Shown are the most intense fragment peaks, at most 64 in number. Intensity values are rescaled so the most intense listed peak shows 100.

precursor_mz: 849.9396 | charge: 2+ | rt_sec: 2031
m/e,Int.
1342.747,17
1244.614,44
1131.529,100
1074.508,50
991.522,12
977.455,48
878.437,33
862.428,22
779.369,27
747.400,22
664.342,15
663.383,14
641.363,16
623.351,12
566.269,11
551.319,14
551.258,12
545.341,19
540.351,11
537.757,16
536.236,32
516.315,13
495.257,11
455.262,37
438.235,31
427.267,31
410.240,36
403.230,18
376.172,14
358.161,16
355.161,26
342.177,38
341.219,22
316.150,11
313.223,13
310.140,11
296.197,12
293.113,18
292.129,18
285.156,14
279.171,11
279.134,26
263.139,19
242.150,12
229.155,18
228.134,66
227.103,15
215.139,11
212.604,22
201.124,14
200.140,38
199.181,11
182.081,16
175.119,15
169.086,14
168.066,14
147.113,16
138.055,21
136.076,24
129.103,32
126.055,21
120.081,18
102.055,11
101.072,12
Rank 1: NLGGLIGPN[Deamidated]DSDTVAVR
ID confidence: 98%
Molecular formula: C71H119N21O27; Calculated mass: 1697.8584 Da; Mass error: +3.7 ppm; Explained intensity: 47%; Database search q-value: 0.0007; Residues the ladder does not order: N1-L2, S11-D12, T13-V16
What each peak is:
* 1131.529 = y11
* 228.134 = b2
* 1074.508 = y10
* 977.455 = y9
* 1244.614 = y12
* 342.177 = b4
* 200.140 = a2
* 455.262 = b5
* 438.235 = b5-NH3
* 427.267 = y4-NH3
* 341.219 = internal LGGL
* 747.400 = y7
* 862.428 = y8
* 545.341 = y5
* 537.757 = y10 2+
* 175.119 = y1
* 285.156 = b3
* 551.319 = b6-NH3
* 201.124 = internal TV
* 316.150 = internal DTV
* 566.269 = y11 2+

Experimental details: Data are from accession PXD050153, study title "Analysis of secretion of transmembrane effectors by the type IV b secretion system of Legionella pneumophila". The sample comes from Legionella pneumophila. Protein cleavage by trypsin. The spectra come from Q Exactive, and fragmentation was by HCD.